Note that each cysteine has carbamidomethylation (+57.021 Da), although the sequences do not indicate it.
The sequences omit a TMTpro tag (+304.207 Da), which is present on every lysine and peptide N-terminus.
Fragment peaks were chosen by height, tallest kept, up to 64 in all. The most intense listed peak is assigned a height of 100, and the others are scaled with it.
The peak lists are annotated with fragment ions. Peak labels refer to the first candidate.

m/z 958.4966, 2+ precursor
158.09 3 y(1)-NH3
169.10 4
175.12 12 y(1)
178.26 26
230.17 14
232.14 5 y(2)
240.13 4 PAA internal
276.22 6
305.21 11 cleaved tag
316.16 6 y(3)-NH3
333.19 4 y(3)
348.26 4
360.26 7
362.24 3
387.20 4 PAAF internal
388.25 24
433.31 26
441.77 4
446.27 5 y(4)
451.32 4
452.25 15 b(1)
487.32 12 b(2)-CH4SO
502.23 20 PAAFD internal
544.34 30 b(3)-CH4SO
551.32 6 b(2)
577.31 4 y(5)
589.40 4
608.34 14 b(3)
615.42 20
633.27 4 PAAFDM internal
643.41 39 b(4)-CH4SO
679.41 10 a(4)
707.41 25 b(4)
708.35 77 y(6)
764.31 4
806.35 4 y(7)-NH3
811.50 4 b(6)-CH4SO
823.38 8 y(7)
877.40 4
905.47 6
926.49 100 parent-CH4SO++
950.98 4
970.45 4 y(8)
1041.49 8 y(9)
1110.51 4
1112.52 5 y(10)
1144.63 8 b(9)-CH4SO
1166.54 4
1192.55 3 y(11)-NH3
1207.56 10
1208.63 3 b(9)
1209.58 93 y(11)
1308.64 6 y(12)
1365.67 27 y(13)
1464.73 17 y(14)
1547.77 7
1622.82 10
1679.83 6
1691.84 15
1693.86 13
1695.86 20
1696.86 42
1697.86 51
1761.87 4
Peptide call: M[+15.9949]VGVPAAFDMMLTGR (confidence 99%)
Modifications: oxidation on M1; Calculated mass: 1914.9690 Da; Error: +5.0 ppm; Organism: Mus musculus; Precursor neutral mass: 1914.979 Da; Residues whose order the peaks leave open: none

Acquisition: organism=Mus musculus. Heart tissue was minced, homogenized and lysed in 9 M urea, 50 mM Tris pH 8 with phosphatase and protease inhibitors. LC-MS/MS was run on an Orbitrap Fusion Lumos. Enzyme used for proteolysis: trypsin. Fragment spectra were generated by HCD and measured on Orbitrap Fusion Lumos.